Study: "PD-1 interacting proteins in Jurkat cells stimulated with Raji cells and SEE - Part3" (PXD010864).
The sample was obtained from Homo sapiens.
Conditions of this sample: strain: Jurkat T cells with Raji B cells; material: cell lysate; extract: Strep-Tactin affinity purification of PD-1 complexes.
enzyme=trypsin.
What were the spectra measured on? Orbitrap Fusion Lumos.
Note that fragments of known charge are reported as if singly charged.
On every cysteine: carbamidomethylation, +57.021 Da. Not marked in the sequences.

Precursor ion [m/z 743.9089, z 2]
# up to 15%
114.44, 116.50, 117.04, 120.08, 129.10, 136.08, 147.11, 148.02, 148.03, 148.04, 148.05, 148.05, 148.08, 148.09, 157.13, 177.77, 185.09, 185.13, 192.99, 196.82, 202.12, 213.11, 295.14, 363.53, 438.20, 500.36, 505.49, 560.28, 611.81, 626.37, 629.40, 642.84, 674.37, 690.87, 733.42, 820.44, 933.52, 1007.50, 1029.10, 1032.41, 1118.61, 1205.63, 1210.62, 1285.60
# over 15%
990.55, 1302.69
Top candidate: ALPSQGLSSSAVLEK (confidence 99%)
Chemical formula: C64H111N17O23
Theoretical neutral mass: 1485.8039 Da
Error: -0.4 ppm
Share of listed intensity explained: 59%
Protein's organism: Homo sapiens
Measured neutral mass: 1485.803 Da
Fragment matches:
m/z 129.10: y1-H2O
m/z 147.11: y1
m/z 157.13: a2
m/z 185.09: int PS
m/z 185.13: b2
m/z 642.84: y13-H2O++
m/z 733.42: y7
m/z 820.44: y8
m/z 933.52: y9
m/z 990.55: y10
m/z 1118.61: y11
m/z 1205.63: y12
m/z 1302.69: y13